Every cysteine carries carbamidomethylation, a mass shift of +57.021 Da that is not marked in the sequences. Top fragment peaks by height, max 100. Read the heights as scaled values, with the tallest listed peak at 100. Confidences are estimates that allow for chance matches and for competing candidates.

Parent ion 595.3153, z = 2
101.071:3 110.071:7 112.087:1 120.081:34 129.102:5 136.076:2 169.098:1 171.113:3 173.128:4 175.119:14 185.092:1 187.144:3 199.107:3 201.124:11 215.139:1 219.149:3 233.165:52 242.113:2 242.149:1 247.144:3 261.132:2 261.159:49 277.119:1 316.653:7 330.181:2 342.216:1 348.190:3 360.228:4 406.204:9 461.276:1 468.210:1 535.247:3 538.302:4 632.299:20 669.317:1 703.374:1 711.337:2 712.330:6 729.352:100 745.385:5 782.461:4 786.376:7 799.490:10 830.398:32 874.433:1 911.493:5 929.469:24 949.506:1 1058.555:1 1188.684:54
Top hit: LFVTPPEGSSR (99%)
Mods: none | Bond coverage: 7 of 10 | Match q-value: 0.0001
Identified fragments: imm R-NH3 112.087, imm F 120.081, int(TP-CO) 171.113, int(VT-CO) 173.128, y1 175.119, int(TP) 199.107, int(VT) 201.124, int(FV-CO) 219.149, a2 233.165, int(FV) 247.144, b2 261.159, y6++ 316.653, int(FVT-H2O) 330.181, b3-H2O 342.216, int(FVT) 348.190, b3 360.228, y4 406.204, b4 461.276, int(PPEGS) 468.210, y5 535.247, y6 632.299, y7-H2O 711.337, y7-NH3 712.330, y7 729.352, y8 830.398, y9 929.469

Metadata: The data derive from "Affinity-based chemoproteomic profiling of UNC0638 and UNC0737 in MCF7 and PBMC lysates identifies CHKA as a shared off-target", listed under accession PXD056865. The sample under study is from Homo sapiens. Conditions of this sample: strain: MCF7; material: whole cell lysate; extract: affinity pull-down on immobilised UNC0965 (biotinylated UNC0638). Protease for the digest: trypsin. Instrument: Q Exactive. Fragment m/z values are singly charged equivalents where a charge could be assigned, and as recorded otherwise.